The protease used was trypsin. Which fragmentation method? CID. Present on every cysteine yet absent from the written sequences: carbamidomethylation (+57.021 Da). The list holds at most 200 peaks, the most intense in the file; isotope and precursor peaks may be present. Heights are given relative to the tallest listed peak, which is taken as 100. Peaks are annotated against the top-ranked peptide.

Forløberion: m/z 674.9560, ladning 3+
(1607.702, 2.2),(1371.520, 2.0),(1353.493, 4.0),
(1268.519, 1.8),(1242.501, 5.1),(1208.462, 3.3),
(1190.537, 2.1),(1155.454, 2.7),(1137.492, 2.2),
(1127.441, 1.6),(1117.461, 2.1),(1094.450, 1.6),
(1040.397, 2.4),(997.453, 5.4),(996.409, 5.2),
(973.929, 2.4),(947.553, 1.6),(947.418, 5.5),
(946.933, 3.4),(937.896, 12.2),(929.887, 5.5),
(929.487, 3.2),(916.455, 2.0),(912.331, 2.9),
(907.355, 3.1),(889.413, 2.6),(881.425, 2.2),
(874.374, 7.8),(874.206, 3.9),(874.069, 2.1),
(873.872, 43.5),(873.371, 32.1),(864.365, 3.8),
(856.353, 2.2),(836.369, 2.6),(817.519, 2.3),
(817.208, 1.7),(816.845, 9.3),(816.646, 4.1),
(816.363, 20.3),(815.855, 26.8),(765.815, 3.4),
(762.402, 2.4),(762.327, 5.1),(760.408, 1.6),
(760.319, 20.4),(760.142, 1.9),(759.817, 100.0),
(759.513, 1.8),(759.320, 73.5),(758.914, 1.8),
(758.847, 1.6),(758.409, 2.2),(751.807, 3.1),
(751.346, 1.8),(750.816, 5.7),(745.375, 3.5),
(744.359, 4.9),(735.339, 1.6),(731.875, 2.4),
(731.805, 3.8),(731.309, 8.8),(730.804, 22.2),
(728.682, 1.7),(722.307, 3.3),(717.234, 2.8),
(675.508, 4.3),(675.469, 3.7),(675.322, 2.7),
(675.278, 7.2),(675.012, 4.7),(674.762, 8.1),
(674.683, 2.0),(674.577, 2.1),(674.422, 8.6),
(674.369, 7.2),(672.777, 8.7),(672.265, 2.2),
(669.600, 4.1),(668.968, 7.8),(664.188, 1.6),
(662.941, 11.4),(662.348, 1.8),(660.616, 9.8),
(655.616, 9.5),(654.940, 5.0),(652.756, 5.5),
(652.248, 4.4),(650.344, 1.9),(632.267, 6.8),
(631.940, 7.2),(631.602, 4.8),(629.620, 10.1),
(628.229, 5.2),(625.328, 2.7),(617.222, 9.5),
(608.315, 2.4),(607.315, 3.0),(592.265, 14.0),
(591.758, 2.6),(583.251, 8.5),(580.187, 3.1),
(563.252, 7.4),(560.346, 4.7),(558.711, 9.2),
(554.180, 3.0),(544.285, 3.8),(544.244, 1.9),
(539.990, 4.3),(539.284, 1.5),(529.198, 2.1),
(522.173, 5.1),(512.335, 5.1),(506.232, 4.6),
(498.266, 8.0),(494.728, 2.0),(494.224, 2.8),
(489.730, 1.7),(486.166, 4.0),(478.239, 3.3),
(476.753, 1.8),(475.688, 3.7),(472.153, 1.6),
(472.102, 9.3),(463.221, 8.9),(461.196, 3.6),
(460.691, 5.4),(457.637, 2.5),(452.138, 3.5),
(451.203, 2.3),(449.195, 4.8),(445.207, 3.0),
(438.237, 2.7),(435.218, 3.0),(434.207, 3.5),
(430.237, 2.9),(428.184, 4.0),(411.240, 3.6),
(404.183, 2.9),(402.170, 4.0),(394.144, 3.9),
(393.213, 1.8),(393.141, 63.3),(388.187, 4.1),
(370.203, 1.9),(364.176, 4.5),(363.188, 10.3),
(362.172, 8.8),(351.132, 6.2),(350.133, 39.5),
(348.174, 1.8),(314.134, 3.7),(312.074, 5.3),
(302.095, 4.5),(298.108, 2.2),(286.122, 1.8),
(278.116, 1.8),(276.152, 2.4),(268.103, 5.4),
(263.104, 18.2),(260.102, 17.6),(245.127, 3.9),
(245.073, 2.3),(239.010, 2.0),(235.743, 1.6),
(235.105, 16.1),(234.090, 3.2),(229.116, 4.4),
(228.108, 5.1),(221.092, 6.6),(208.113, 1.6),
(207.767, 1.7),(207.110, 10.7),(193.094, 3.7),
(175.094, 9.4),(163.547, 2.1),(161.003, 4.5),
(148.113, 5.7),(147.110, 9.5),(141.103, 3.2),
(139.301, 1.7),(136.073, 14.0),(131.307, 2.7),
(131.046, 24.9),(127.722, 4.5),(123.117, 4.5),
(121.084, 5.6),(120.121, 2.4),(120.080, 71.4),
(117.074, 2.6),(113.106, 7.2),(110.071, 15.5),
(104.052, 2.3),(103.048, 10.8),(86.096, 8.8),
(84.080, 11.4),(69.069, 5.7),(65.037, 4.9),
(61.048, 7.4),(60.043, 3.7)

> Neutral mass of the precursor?
Computed: 2021.846 Da. Method: (m/z − 1.00728) × 3.

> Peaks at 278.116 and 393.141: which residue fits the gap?
Measured gap 115.025 versus residue mass 115.027: a match to aspartate (D).

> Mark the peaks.
y13++ 13C 759.82
y13++ 759.32
F immonium 120.08
b3+ 393.14
y15++ 13C 873.87
y15++ 873.37
y14++ 815.86
b1+ 131.05
y12++ 730.80
y13++ 13C2 760.32
y14++ 13C 816.36
internal-FD 263.10
b2-H2O+ 260.10
H immonium 110.07
Y immonium 136.07
y16-H2O++ 937.90
K-NH3 immonium 84.08
a1+ 103.05
y3+ 363.19
y1+ 147.11
y12++ 13C 731.31
L/I immonium 86.10
y10-NH3++ 583.25
y15++ 13C2 874.37
b5+ 563.25
internal-GY 221.09
y13-NH3++ 750.82
F immonium 13C 121.08
b16-H2O++ 929.89
y6+ 744.36
b4+ 506.23
y6-NH3++ 364.18
b3+ 13C 394.14
y15-H2O++ 864.37
y12++ 13C2 731.81
S immonium 60.04
y12-NH3++ 722.31
y5+ 607.32
y4+ 494.22
y10++ 591.76
y2+ 276.15
y5+ 13C 608.32
a1+ 13C 104.05
y7+ 881.43
y14+++ 544.24
b2+ 278.12
y8-H2O++ 489.73

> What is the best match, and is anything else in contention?
[Carbamyl]-SFDIGYDGEDHHIMSEK, strong, 90%